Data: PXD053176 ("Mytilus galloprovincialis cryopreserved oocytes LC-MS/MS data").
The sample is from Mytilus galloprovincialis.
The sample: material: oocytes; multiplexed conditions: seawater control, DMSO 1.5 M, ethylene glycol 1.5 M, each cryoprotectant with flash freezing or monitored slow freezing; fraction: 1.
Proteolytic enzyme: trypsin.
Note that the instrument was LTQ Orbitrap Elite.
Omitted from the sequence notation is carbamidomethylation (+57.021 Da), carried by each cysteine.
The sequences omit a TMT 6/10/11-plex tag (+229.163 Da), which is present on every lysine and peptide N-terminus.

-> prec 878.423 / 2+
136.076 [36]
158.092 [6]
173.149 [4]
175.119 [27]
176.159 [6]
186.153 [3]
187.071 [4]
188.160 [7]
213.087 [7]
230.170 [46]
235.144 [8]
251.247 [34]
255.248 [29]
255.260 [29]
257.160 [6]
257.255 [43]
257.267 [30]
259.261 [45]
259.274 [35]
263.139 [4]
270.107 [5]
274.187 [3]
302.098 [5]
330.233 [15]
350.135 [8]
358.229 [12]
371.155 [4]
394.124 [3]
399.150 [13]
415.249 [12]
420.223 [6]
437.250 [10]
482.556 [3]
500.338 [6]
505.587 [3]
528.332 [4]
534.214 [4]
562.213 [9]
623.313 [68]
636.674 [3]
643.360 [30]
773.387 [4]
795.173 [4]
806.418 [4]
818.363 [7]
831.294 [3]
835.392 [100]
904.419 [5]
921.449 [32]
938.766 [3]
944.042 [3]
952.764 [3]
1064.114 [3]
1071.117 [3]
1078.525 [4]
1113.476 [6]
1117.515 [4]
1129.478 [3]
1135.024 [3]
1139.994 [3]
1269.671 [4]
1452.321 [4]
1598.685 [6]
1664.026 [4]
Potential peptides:
1) QGLDYDPDGEYVR | very high
Mods: only the fixed ones
Elemental formula: C74[13C]4H115N18[15N]O27
Intensity explained: 60%
From protein: Deoxyribodipyrimidine photo-lyase (MGAL_10B044357, A0A8B6F389)
Residues: 153-165
Taxon: Mytilus galloprovincialis
Measured neutral mass: 1754.831 Da
Order taken from the database: P7-D8, G9-E10
Matched peaks:
- 136.076: imm. Y
- 158.092: y1-NH3+
- 175.119: y1+
- 187.071: int. GE
- 213.087: int. DP
- 230.170: tag ion
- 235.144: int. YV-CO
- 257.160: y2-NH3+
- 263.139: int. YV
- 270.107: int. PDG
- 274.187: y2+
- 302.098: int. DGE
- 330.233: a1+
- 350.135: int. GEY
- 358.229: b1+
- 394.124: int. DYD
- 399.150: int. PDGE
- 415.249: b2+
- 420.223: y3-NH3+
- 437.250: y3+
- 500.338: a3+
- 528.332: b3+
- 562.213: int. PDGEY
- 623.313: y5+
- 643.360: b4+
- 806.418: b5+
- 818.363: y7-NH3+
- 835.392: y7+
- 904.419: b6-NH3+
- 921.449: b6+
- 1113.476: y9+